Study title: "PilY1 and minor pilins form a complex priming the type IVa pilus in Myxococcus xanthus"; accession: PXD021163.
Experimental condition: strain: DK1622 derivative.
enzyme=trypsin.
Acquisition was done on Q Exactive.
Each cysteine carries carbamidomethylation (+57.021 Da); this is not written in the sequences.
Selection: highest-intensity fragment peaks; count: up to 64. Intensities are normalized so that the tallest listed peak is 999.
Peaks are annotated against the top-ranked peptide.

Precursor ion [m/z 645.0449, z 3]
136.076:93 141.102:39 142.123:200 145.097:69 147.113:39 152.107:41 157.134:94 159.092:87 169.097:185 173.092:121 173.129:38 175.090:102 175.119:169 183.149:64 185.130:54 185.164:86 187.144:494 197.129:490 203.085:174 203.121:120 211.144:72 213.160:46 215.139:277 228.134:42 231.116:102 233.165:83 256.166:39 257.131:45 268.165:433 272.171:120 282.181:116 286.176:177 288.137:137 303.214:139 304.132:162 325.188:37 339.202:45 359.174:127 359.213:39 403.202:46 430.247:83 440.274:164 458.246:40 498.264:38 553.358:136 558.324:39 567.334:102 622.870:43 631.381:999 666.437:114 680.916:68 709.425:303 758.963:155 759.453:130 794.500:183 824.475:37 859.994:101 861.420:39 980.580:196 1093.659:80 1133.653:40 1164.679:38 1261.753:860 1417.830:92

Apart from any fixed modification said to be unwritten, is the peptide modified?
No modifications to list.

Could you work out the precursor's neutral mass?
By the relation M = (m/z − 1.00728) × 3, M is 1932.113 Da.

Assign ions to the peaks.
147.113 y1; 303.214 y2; 440.274 y3; 553.358 y4; 666.437 y5; 794.500 y6; 980.580 y7; 1093.659 y8; 1261.753 y10; 631.381 y10²⁺; 680.916 y11²⁺; 1417.830 y12; 709.425 y12²⁺; 758.963 y13²⁺; 824.475 y14²⁺; 859.994 y15²⁺; 215.139 b2; 286.176 b3; 622.870 y10-NH3²⁺; 197.129 b2-H2O; 268.165 b3-H2O; 187.144 a2; 141.102 int(PA-CO); 145.097 int(TA-CO); 157.134 int(AL-CO); 169.097 int(PA); 173.092 int(TA); 175.090 int(AM-CO); 185.130 int(AL); 203.085 int(AM); 203.121 int(MV-CO); 231.116 int(MV); 256.166 int(VGV); 282.181 int(PAL); 288.137 int(MVG); 304.132 int(TAM); 325.188 int(GVPA); 359.174 int(AMVG); 403.202 int(TAMV); 159.092 immonium W

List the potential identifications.
ITAMVGVPALWQLLHRK 0.99